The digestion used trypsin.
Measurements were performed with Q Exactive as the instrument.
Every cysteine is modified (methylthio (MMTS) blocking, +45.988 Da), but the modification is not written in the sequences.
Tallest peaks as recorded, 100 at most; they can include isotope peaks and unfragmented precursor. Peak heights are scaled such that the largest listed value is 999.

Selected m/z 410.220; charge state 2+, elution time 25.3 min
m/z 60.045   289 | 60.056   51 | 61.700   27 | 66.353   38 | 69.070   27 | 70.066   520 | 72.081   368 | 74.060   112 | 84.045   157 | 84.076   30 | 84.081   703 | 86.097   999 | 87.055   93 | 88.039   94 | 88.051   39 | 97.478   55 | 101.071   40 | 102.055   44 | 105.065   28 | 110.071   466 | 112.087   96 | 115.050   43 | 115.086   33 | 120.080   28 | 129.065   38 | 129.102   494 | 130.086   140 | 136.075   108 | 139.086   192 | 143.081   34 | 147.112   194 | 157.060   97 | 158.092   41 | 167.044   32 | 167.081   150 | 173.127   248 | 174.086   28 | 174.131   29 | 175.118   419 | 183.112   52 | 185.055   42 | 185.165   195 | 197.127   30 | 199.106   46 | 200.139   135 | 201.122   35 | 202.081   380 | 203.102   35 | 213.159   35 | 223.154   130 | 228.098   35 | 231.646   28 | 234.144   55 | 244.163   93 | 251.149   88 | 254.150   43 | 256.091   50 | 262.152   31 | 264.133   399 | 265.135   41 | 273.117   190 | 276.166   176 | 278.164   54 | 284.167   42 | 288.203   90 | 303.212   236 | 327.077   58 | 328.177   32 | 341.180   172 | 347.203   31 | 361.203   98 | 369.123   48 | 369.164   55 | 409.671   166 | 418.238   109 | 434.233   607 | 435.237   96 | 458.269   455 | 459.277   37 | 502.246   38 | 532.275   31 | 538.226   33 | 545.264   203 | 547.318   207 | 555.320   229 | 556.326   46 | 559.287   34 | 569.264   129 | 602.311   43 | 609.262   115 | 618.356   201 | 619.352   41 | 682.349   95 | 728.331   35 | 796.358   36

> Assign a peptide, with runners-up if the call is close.
SNAISTAR (0.99)

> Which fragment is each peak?
60.045 is a1+, 74.060 is Imm-T, 86.097 is Imm-L/I, 87.055 is Imm-N, 112.087 is Imm-R-NH3, 158.092 is y1-NH3+, 174.086 is a2+, 175.118 is y1+, 185.055 is b2-NH3+, 202.081 is b2+, 256.091 is b3-NH3+, 273.117 is b3+, 347.203 is y3+, 434.233 is y4+, 435.237 is y4+ M+1, 547.318 is y5+, 618.356 is y6+

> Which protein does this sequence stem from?
Pre-mRNA-splicing factor SYF1 (SYF1, Q04048), residues 460 to 467.

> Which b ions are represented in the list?
b2 and b3.

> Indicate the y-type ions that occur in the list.
y1, y3, y4, y5 and y6.